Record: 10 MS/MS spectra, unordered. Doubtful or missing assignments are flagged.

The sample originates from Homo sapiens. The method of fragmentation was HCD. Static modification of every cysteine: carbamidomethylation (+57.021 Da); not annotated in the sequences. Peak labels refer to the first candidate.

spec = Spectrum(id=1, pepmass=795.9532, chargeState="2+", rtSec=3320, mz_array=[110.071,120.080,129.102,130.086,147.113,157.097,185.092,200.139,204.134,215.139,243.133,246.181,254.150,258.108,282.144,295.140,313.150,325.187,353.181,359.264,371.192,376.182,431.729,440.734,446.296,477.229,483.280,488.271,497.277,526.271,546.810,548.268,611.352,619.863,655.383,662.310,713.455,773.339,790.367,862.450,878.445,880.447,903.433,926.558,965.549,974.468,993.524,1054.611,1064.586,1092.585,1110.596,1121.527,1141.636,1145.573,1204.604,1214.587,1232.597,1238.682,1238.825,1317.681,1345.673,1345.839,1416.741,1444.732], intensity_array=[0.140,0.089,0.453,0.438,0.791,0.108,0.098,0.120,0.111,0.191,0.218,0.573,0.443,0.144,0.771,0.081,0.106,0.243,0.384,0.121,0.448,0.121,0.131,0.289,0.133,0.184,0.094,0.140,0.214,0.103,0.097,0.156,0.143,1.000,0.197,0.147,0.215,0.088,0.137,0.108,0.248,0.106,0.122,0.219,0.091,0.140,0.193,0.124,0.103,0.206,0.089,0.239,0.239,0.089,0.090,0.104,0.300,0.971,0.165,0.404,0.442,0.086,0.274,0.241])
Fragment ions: [(147.113, "y(1)+ +K"), (246.181, "y(2)+ +V"), (359.264, "y(3)+ +L"), (446.296, "y(4)+ +S"), (713.455, "y(7)+ +PGL"), (619.863, "y(12)++"), (655.383, "y(13)++ +A"), (282.144, "b(3)+ +[Gln->pyro-Glu]-QGL"), (353.181, "b(4)+ +A"), (878.445, "b(9)+"), (129.102, "y(1)-H2O+"), (130.086, "y(1)-NH3+"), (611.352, "y(12)-NH3++"), (254.150, "a(3)+"), (325.187, "a(4)+"), (295.140, "int. PSQ-H2O"), (313.150, "int. PSQ"), (526.271, "int. PSQGR")]
Rank 1: [Gln->pyro-Glu]-QGLAPSQGRPGLSLVK
Conf.: 90%
Elemental formula: C70H119N21O21
Species: Homo sapiens

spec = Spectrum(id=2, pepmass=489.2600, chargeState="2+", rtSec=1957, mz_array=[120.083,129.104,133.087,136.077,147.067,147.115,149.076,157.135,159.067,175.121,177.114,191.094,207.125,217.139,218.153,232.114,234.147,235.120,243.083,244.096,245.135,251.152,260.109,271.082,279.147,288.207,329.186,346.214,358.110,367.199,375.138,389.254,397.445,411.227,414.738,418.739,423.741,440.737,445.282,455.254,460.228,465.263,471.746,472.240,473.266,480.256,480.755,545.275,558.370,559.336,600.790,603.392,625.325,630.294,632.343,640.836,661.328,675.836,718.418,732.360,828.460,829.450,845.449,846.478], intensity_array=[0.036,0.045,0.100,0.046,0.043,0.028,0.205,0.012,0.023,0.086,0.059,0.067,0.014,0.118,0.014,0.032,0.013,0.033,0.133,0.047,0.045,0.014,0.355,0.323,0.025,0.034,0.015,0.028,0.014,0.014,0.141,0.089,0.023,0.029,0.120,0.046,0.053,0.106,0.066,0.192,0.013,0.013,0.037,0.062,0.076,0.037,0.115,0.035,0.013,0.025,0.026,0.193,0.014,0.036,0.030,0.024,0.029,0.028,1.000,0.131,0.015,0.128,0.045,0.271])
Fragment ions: [(175.121, "y(1)+ +R"), (288.207, "y(2)+ +I"), (389.254, "y(3)+ +T"), (603.392, "y(5)+ +LT"), (718.418, "y(6)+ +D"), (846.478, "y(7)+ +Q"), (423.741, "y(7)++"), (260.109, "b(2)+ +MQ"), (375.138, "b(3)+ +D"), (828.460, "y(7)-H2O+"), (829.450, "y(7)-NH3+"), (414.738, "y(7)-H2O++"), (243.083, "b(2)-NH3+"), (358.110, "b(3)-NH3+"), (232.114, "a(2)+"), (480.256, "prec-H2O++"), (480.755, "prec-NH3++"), (244.096, "int. QD")]
Rank 1: MQDLTTIR
Conf.: 99%
Elemental formula: C40H72N12O14S
Species: Homo sapiens

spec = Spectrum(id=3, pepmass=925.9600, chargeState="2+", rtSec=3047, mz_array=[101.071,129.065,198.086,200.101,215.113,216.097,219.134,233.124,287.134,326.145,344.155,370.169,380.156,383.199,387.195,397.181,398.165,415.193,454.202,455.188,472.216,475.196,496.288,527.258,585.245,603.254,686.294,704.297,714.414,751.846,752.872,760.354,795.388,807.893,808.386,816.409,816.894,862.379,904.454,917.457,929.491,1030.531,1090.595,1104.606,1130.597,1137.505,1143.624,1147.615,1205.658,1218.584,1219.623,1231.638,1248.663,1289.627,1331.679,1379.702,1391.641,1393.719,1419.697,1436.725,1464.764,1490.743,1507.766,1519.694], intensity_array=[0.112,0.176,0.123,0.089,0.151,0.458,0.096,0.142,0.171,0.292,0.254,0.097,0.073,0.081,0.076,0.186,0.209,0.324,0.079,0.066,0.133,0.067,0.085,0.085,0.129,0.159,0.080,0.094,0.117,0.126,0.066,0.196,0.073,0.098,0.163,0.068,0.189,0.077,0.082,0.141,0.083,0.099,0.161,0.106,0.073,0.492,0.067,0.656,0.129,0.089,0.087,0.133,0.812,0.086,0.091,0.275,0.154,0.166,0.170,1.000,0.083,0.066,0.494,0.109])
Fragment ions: [(219.134, "y(2)+ +IS"), (714.414, "y(6)+"), (1090.595, "y(9)+ +YGR"), (1147.615, "y(10)+ +G"), (1248.663, "y(11)+ +T"), (1379.702, "y(12)+ +M"), (1436.725, "y(13)+ +G"), (1507.766, "y(14)+ +A"), (129.065, "b(2)+ +GA"), (216.097, "b(3)+ +S"), (344.155, "b(4)+ +Q"), (415.193, "b(5)+ +A"), (472.216, "b(6)+ +G"), (603.254, "b(7)+ +M"), (704.297, "b(8)+ +T"), (1137.505, "b(12)+"), (1391.641, "b(14)+ +PR[Deamidated]"), (1519.694, "b(15)+ +Q"), (760.354, "b(15)++"), (816.894, "b(16)++ +I"), (1130.597, "y(10)-NH3+"), (1231.638, "y(11)-NH3+"), (1419.697, "y(13)-NH3+"), (1490.743, "y(14)-NH3+"), (198.086, "b(3)-H2O+"), (326.145, "b(4)-H2O+"), (397.181, "b(5)-H2O+"), (398.165, "b(5)-NH3+"), (454.202, "b(6)-H2O+"), (455.188, "b(6)-NH3+"), (585.245, "b(7)-H2O+"), (686.294, "b(8)-H2O+"), (751.846, "b(15)-NH3++"), (807.893, "b(16)-H2O++"), (808.386, "b(16)-NH3++"), (101.071, "a(2)+"), (387.195, "a(5)+"), (200.101, "int. QA"), (287.134, "int. ASQ"), (383.199, "int. PR[Deamidated]Q"), (496.288, "int. PR[Deamidated]QI")]
Rank 1: GASQAGMTGYGRPR[Deamidated]QIIS
Conf.: 98%
Elemental formula: C77H127N25O26S
Species: Homo sapiens

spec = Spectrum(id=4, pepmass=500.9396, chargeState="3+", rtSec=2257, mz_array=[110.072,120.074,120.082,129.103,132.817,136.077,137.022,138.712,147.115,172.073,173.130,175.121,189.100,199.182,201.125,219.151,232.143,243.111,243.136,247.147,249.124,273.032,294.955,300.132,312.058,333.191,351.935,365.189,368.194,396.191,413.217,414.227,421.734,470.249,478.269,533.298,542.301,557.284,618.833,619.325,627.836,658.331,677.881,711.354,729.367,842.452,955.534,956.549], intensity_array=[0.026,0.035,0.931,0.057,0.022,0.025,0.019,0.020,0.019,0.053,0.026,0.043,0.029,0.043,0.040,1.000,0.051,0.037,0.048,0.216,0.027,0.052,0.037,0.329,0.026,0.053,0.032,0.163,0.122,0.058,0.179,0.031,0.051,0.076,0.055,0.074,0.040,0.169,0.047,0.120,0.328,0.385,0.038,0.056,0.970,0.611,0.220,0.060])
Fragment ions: [(175.121, "y(1)+ +R"), (232.143, "y(2)+ +G"), (333.191, "y(3)+ +T"), (470.249, "y(4)+ +H"), (557.284, "y(5)+ +S"), (658.331, "y(6)+ +T"), (729.367, "y(7)+ +A"), (365.189, "y(7)++"), (842.452, "y(8)+ +I"), (421.734, "y(8)++"), (955.534, "y(9)+ +L"), (478.269, "y(9)++"), (542.301, "y(10)++ +Q"), (627.836, "y(12)++ +GN"), (247.147, "b(2)+ +FV"), (711.354, "y(7)-H2O+"), (413.217, "y(8)-NH3++"), (533.298, "y(10)-H2O++"), (618.833, "y(12)-H2O++"), (619.325, "y(12)-NH3++"), (219.151, "a(2)+"), (172.073, "int. GN"), (243.111, "int. NQ"), (300.132, "int. GNQ"), (110.072, "immonium H"), (120.082, "immonium F")]
Rank 1: FVGNQLIATSHTGR
Conf.: 99%
Elemental formula: C65H105N21O20
Species: Homo sapiens

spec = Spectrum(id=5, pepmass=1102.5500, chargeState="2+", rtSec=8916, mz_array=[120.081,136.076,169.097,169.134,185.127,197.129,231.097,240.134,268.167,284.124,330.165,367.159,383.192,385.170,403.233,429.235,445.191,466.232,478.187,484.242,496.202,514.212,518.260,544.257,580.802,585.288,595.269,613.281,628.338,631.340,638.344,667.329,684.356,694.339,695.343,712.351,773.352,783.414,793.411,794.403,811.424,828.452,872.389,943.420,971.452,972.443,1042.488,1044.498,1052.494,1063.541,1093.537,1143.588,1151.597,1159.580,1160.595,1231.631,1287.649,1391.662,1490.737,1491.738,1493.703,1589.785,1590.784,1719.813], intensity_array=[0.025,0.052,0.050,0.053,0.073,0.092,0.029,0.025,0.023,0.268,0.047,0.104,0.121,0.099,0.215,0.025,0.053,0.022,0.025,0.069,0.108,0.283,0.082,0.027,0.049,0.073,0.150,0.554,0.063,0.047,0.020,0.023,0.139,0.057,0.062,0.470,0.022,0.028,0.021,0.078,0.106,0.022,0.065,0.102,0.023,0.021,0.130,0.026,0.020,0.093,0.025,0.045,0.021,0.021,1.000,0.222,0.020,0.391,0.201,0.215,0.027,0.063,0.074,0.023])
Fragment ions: [(1589.785, "y(14)+"), (1044.498, "b(9)+"), (1143.588, "y(10)-NH3+"), (240.134, "b(2)-H2O+"), (695.343, "b(6)-NH3+"), (613.281, "b(11)-NH3++"), (1093.537, "prec-H2O++"), (136.076, "immonium Y"), (1590.784, "y(14)+ isotope")]
Rank 1: [Carbamyl]-TLRNSPTCAPTAPYVEKQK
Conf.: 60%
Not ruled out: ALALDEAVSQSTQITEFHDK selected as M+1 (10%)

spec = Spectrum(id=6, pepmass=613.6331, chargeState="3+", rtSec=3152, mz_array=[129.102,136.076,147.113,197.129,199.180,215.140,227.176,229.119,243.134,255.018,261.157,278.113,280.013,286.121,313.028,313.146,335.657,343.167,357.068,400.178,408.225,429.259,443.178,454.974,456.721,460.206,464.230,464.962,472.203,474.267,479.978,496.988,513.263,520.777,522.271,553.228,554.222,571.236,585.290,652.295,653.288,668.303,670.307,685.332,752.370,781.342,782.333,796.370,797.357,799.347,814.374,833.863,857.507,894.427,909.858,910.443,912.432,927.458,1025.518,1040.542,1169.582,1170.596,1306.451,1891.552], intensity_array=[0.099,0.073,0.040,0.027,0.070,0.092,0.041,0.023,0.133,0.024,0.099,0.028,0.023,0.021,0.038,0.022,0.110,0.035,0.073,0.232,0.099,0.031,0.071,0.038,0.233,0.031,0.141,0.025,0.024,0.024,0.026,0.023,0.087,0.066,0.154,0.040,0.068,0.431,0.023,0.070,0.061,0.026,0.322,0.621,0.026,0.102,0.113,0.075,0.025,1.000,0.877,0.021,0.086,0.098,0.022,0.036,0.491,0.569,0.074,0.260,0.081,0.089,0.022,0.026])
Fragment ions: [(147.113, "y(1)+ +K"), (261.157, "y(2)+ +N"), (408.225, "y(3)+ +F"), (522.271, "y(4)+ +N"), (685.332, "y(5)+ +Y"), (343.167, "y(5)++"), (814.374, "y(6)+ +E"), (927.458, "y(7)+ +L"), (464.230, "y(7)++"), (1040.542, "y(8)+ +I"), (520.777, "y(8)++"), (1169.582, "y(9)+ +E"), (585.290, "y(9)++"), (443.178, "b(4)+"), (571.236, "b(5)+ +Q"), (670.307, "b(6)+ +V"), (799.347, "b(7)+ +E"), (912.432, "b(8)+ +I"), (1025.518, "b(9)+ +L"), (129.102, "y(1)-H2O+"), (668.303, "y(5)-NH3+"), (796.370, "y(6)-H2O+"), (797.357, "y(6)-NH3+"), (553.228, "b(5)-H2O+"), (652.295, "b(6)-H2O+"), (781.342, "b(7)-H2O+"), (894.427, "b(8)-H2O+"), (199.180, "int. IL-CO"), (215.140, "int. EI-CO"), (227.176, "int. IL"), (229.119, "int. VE"), (243.134, "int. EI"), (278.113, "int. YN"), (472.203, "int. EDQV"), (554.222, "int. EYNF"), (136.076, "immonium Y")]
Rank 1: PTEDQVEILEYNFNK
Conf.: 99%
Elemental formula: C82H123N19O29
Species: Homo sapiens

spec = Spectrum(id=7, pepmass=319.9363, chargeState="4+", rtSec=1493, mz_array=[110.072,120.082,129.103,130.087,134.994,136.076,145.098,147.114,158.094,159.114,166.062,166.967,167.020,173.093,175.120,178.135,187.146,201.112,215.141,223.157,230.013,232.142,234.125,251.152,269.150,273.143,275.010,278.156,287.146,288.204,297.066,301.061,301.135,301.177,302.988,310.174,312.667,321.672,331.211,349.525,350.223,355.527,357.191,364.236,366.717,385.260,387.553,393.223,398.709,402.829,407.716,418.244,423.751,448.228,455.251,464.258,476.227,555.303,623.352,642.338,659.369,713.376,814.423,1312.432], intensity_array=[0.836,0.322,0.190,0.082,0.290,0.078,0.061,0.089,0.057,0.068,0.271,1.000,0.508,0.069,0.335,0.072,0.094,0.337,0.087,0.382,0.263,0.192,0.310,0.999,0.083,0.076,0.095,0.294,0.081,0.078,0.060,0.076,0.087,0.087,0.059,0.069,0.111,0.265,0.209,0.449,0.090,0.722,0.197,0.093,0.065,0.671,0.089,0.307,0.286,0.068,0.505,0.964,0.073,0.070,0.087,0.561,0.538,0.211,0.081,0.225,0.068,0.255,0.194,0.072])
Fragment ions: [(175.120, "y(1)+ +R"), (232.142, "y(2)+ +G"), (331.211, "y(3)+ +V"), (418.244, "y(4)+ +S"), (555.303, "y(5)+ +H"), (278.156, "y(5)++"), (642.338, "y(6)+ +S"), (321.672, "y(6)++"), (713.376, "y(7)+ +A"), (357.191, "y(7)++"), (814.423, "y(8)+ +T"), (407.716, "y(8)++"), (464.258, "y(9)++ +I"), (355.527, "y(10)+++ +H"), (393.223, "y(11)+++ +L"), (350.223, "b(3)+ +VLH"), (158.094, "y(1)-NH3+"), (201.112, "y(4)-NH3++"), (269.150, "y(5)-H2O++"), (312.667, "y(6)-H2O++"), (398.709, "y(8)-H2O++"), (455.251, "y(9)-H2O++"), (145.098, "int. TA-CO"), (173.093, "int. TA"), (187.146, "int. IT-CO"), (215.141, "int. IT"), (223.157, "int. LH-CO"), (251.152, "int. LH"), (364.236, "int. LHI"), (110.072, "immonium H")]
Rank 1: VLHITASHSVGR
Conf.: 99%
Elemental formula: C55H93N19O16
Species: Homo sapiens

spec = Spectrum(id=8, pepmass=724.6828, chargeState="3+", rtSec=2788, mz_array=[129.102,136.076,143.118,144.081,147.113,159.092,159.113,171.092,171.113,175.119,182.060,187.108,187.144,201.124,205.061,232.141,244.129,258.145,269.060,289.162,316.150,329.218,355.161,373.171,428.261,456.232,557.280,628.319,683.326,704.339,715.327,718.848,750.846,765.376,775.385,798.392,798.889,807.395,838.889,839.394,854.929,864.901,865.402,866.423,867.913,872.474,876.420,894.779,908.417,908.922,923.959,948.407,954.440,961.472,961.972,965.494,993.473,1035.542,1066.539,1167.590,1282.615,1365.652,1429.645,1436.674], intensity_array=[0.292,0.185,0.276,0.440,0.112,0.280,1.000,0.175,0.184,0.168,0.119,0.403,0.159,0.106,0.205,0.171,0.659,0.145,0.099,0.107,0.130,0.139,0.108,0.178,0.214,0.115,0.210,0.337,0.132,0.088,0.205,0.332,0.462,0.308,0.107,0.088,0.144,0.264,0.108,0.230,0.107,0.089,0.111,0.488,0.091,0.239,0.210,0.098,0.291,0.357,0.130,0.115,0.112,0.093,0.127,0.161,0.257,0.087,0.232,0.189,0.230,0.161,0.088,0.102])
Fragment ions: [(175.119, "y(1)+ +R"), (232.141, "y(2)+ +G"), (456.232, "y(4)+ +SH"), (557.280, "y(5)+ +T"), (628.319, "y(6)+ +A"), (765.376, "y(7)+ +H"), (866.423, "y(8)+ +T"), (965.494, "y(9)+ +V"), (1066.539, "y(10)+ +T"), (1167.590, "y(11)+ +T"), (1282.615, "y(12)+ +D"), (1429.645, "y(13)+ +M[Oxidation]"), (715.327, "y(13)++"), (750.846, "y(14)++ +A"), (807.395, "y(15)++ +I"), (864.901, "y(16)++ +D"), (908.417, "y(17)++ +S"), (993.473, "y(19)++ +GL"), (187.108, "b(2)+ +SV"), (244.129, "b(3)+ +G"), (1365.652, "y(13)-CH4SO+"), (683.326, "y(13)-CH4SO++"), (718.848, "y(14)-CH4SO++"), (775.385, "y(15)-CH4SO++"), (876.420, "y(17)-CH4SO++"), (961.472, "y(19)-CH4SO++"), (159.113, "a(2)+"), (143.118, "int. GL-CO"), (171.113, "int. GL"), (201.124, "int. LS"), (258.145, "int. GLS"), (316.150, "int. LSD"), (373.171, "int. GLSD"), (865.402, "y(16)++ isotope"), (908.922, "y(17)++ isotope"), (961.972, "y(19)-CH4SO++ isotope")]
Rank 1: SVGLSDIAM[Oxidation]DTTVTHATSHGR
Conf.: 99%
Elemental formula: C88H146N28O34S
Species: Homo sapiens

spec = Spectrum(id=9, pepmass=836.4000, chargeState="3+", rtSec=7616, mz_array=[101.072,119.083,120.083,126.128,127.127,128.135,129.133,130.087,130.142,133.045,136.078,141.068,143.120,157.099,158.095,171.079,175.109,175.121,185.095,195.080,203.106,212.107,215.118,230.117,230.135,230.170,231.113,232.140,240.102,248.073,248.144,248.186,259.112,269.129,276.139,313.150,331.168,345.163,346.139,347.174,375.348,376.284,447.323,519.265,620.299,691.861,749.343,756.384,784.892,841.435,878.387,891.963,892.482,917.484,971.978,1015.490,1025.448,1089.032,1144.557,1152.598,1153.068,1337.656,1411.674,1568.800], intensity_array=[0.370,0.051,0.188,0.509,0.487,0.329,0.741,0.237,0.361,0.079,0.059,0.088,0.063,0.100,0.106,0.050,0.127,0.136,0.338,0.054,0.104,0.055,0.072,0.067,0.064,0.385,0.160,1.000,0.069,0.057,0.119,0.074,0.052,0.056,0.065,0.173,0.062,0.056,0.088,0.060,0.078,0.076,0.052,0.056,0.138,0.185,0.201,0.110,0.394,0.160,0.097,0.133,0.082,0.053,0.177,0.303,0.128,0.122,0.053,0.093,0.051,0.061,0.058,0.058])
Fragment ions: [(691.861, "y(12)++"), (756.384, "y(13)++ +E"), (784.892, "y(14)++ +G"), (841.435, "y(15)++ +L"), (891.963, "y(16)++ +T"), (971.978, "y(17)++ +C"), (1015.490, "y(18)++ +S"), (1089.032, "y(19)++ +F"), (1153.068, "y(20)++ +Q"), (203.106, "b(2)+ +TT"), (331.168, "b(3)+ +Q"), (1144.557, "y(20)-NH3++"), (185.095, "b(2)-H2O+"), (175.109, "a(2)+"), (101.072, "immonium Q"), (120.083, "immonium F"), (133.045, "immonium C(cam)")]
Rank 1: TTQFSCTLGEKFEETTADGRKT
Conf.: 90%
Elemental formula: C105H167N29O40S
Species: Homo sapiens

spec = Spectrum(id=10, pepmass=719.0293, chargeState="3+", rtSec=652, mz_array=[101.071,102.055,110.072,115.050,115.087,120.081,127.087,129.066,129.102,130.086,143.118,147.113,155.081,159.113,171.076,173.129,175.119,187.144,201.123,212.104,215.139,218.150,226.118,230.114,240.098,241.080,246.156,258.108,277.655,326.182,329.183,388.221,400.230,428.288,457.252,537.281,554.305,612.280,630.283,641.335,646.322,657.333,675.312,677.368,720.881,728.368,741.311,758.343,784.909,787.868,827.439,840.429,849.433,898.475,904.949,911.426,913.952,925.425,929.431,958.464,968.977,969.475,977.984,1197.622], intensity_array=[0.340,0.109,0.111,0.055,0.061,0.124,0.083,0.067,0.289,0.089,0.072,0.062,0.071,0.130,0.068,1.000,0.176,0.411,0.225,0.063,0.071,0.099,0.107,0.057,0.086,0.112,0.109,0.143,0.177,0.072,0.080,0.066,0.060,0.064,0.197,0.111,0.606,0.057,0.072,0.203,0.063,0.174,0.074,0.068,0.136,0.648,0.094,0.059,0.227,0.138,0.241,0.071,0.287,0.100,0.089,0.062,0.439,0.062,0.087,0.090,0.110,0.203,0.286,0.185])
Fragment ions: [(175.119, "y(1)+ +R"), (913.952, "y(15)++"), (977.984, "y(16)++ +K"), (201.123, "b(2)+ +TV"), (968.977, "y(16)-H2O++"), (969.475, "y(16)-NH3++"), (784.909, "b(14)-NH3++"), (849.433, "b(15)-NH3++"), (173.129, "a(2)+"), (101.071, "immonium Q"), (102.055, "immonium E"), (110.072, "immonium H")]
Rank 1: TVKEEQSRLEQGLSEHQ[Deamidated]R
Conf.: 25%
Not ruled out: TVKEEQSRLEQ[Deamidated]GLSEHQR (20%); TVKEEQ[Deamidated]SRLEQGLSEHQR (10%)
Localization is not certain.